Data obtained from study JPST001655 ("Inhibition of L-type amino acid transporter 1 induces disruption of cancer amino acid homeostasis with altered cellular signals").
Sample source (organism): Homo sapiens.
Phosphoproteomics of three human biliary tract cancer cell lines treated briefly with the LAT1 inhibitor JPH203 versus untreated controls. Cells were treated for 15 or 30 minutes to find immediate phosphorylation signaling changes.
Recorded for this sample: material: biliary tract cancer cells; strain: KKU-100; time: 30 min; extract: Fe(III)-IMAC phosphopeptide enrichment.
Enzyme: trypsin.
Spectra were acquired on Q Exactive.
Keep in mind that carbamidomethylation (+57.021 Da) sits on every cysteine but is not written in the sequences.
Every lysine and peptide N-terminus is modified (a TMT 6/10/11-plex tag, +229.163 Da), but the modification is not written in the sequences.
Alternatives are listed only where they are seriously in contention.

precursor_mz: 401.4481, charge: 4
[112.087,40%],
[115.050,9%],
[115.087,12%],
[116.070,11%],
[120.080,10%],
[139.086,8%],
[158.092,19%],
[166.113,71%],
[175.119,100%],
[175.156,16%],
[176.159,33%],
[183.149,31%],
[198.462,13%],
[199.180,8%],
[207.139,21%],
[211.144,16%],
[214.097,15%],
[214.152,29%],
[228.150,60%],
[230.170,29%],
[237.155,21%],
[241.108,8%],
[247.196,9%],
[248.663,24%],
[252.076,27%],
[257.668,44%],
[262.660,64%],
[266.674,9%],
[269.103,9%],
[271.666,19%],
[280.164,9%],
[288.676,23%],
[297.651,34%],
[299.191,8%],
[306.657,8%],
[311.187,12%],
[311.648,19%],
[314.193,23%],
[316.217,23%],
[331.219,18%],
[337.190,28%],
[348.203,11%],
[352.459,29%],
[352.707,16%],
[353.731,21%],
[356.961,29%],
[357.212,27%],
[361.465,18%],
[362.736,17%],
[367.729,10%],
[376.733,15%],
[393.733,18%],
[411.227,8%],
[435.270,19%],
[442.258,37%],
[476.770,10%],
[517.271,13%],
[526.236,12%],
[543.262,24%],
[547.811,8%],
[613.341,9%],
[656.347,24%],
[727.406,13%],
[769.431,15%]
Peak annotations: 112.09: Imm-R-NH3, 158.09: y1-NH3, 166.11: y2(2+), 175.12: y1, 228.15: b2-H3PO4(2+), 230.17: cleaved tag, 311.65: b3-H3PO4(2+), 314.19: y2-NH3, 331.22: y2, 337.19: y5(2+), 393.73: y6(2+), 442.26: y7(2+), 476.77: y8-H3PO4(2+), 543.26: y4-NH3, 656.35: y5-NH3, 769.43: y6-NH3
Top candidate: S[Phospho]RS[Phospho]PLLNDRR
Chance of being right: 0.99
Lower-ranked matches: none
Mods: phosphorylation on S1 and phosphorylation on S3 | Formula: C57[13C]4H110N21[15N]O24P2 | Mass error: -0.6 ppm | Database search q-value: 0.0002 | Source protein: Serine/threonine-protein kinase PRP4 homolog (PRP4K, Q13523) | Position in protein: 366-375 | Observed mass: 1601.763 Da